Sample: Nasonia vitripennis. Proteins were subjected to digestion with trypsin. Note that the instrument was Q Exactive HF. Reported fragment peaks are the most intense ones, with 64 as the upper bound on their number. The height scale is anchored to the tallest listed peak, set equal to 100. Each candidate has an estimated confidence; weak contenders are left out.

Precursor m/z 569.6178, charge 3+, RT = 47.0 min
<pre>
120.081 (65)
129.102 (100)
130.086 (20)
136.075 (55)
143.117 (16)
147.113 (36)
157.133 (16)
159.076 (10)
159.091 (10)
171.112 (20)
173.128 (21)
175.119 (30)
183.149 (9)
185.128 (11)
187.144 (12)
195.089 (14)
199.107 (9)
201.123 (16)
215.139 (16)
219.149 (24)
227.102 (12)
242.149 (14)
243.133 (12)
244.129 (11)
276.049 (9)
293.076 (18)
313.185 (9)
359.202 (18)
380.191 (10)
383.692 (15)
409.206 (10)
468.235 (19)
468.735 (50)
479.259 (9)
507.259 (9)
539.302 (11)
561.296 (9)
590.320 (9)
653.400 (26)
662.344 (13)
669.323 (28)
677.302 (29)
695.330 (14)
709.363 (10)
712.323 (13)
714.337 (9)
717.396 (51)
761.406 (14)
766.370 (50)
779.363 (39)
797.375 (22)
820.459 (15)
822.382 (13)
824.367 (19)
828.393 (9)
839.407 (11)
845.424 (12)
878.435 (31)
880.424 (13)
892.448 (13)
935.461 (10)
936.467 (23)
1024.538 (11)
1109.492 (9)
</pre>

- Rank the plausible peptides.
  IGIADKNDNPPYFDK
Confidence in the match: 0.99
Other candidates: none close

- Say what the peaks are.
  120.081 = immonium F, 129.102 = y1-H2O, 130.086 = y1-NH3, 136.075 = immonium Y, 143.117 = a2, 147.113 = y1, 171.112 = b2, 242.149 = int. GIA, 244.129 = y2-H2O, 383.692 = y6 2+, 409.206 = y3, 669.323 = y5, 712.323 = y12 2+, 714.337 = b13-H2O 2+, 766.370 = y6, 797.375 = y14 2+, 880.424 = y7, 1109.492 = y9

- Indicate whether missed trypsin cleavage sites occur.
  Yes; the enzyme missed 1, after K6.

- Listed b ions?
  b2.

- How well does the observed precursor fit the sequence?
  The calculated value is m/z 569.6177, and the resulting error is +0.2 ppm.

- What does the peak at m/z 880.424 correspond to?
  m/z 880.424 corresponds to y7, i.e. the last 7 residues (NPPYFDK), charge 1+.